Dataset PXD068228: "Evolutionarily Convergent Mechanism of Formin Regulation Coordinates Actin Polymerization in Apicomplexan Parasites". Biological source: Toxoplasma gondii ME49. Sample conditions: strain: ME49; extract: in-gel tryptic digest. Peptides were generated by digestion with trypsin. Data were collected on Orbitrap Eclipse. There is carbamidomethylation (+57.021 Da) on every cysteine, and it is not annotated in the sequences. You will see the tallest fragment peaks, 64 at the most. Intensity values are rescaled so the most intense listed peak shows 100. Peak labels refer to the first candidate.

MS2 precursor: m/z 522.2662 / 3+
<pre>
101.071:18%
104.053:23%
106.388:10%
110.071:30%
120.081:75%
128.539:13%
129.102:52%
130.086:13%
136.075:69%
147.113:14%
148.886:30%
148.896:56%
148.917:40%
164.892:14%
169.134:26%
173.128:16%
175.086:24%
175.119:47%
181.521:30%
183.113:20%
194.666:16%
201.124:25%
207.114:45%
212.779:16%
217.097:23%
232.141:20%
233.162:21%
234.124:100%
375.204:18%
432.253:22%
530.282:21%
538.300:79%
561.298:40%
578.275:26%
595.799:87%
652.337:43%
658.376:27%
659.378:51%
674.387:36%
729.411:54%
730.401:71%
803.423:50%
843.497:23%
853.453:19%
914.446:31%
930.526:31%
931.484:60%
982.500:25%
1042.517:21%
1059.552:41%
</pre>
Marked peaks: 175.119 is y1 +R; 432.253 is y3 +KE; 561.298 is y4 +E; 674.387 is y5 +I; 803.423 is y6 +E; 931.484 is y7 +Q; 1059.552 is y8 +Q; 530.282 is y8^2; 595.799 is y9^2 +M; 652.337 is y10^2 +L; 375.204 is b3 +NFL; 914.446 is y7-NH3; 1042.517 is y8-NH3; 234.124 is a2; 101.071 is imm. Q; 104.053 is imm. M; 120.081 is imm. F
Top candidate: NFLMQQEIEKER (confident, 99%)
Matched intensity: 42%
Species: Toxoplasma gondii
Observed mass: 1563.777 Da